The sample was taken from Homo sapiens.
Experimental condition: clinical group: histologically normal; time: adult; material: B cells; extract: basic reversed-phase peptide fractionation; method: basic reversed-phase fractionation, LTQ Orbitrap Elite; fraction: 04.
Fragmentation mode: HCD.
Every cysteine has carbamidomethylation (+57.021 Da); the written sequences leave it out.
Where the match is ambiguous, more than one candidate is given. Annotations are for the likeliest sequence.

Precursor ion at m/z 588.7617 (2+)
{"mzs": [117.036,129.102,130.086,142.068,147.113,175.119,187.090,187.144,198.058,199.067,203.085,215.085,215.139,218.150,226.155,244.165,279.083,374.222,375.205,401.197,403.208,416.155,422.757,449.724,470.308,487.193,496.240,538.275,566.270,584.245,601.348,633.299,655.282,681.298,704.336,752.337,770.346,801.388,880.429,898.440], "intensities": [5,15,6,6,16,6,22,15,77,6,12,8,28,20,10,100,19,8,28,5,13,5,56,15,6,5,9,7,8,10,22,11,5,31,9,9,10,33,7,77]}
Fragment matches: 147.113 [y1], 218.150 [y2], 496.240 [y4], 633.299 [y5], 704.336 [y6], 801.388 [y7], 401.197 [y7^2], 898.440 [y8], 449.724 [y8^2], 279.083 [b2], 129.102 [y1-H2O], 130.086 [y1-NH3], 880.429 [y8-H2O], 215.085 [b2-CH4SO], 403.208 [int. PPAH], 416.155 [int. HYD], 487.193 [int. AHYD], 566.270 [int. PPAHY], 584.245 [int. PAHYD], 655.282 [int. PAHYDA], 681.298 [int. PPAHYD]
Best candidate: MM[Oxidation]PPAHYDAK, leaning, 65%; or M[Oxidation]MPPAHYDAK, doubtful, 35%
The peaks do not settle the modification site.
From protein: Annexin A6 (ANXA6, P08133); Position in protein: 433-442; Species: Homo sapiens